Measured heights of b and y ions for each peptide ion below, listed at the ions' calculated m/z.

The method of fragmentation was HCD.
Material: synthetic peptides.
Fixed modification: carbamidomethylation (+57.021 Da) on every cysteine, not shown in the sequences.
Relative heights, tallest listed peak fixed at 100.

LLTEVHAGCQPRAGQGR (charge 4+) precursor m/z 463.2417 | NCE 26
227.18 7 b2
432.21 16 y12^3+
465.23 15 y13^3+
508.25 5 y14^3+
541.93 100 y15^3+
543.76 13 y10^2+
579.28 27 y11^2+
579.63 39 y16^3+
647.81 20 y12^2+
697.35 7 y13^2+
761.87 2 y14^2+

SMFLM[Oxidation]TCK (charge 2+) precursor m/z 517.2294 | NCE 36
147.11 18 y1
219.08 68 b2
307.14 65 y2
334.66 6 y5^2+
366.15 13 b3
408.19 100 y3
555.23 88 y4
668.31 75 y5
815.38 79 y6

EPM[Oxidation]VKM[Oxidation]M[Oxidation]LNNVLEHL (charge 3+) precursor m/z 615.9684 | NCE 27
132.10 12 y1
227.10 2 b2
269.16 60 y2
362.70 2 y6^2+
398.20 27 y3
419.72 4 y7^2+
476.27 3 y8^2+
511.29 100 y4
549.78 7 y9^2+
623.30 8 y10^2+
687.35 45 y11^2+
724.40 54 y6
736.88 16 y12^2+
810.40 9 y13^2+
838.44 63 y7
951.53 7 y8

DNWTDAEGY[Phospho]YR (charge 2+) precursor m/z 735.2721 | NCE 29
175.12 11 y1
230.08 29 b2
416.16 12 b3
517.20 5 b4
581.21 5 y3
620.74 11 y9^2+
638.23 54 y4
767.28 25 y5
838.31 51 y6
953.34 90 y7
1054.39 100 y8
1240.47 13 y9

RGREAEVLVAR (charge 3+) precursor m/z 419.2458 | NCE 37
175.12 100 y1
185.62 17 b3^2+
214.13 3 b2
229.66 4 y4^2+
246.16 28 y2
250.14 12 b4^2+
285.66 6 b5^2+
345.22 71 y3
350.18 81 b6^2+
399.71 59 b7^2+
456.26 87 b8^2+
458.31 91 y4
505.79 24 b9^2+
541.31 10 b10^2+
550.31 21 y10^2+
557.38 52 y5
686.42 15 y6
757.46 15 y7
798.42 5 b7
886.50 6 y8
911.51 7 b8

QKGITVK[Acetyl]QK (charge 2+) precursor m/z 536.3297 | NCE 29
147.11 10 y1
257.16 7 b2
275.17 11 y2
314.18 3 b3
427.27 2 b4
445.28 30 y3
463.28 3 b8^2+
472.30 18 y8^2+
528.31 78 b5
544.35 20 y4
627.38 3 b6
645.39 76 y5
758.48 10 y6
797.49 4 b7
815.50 100 y7
925.55 4 b8
943.59 1 y8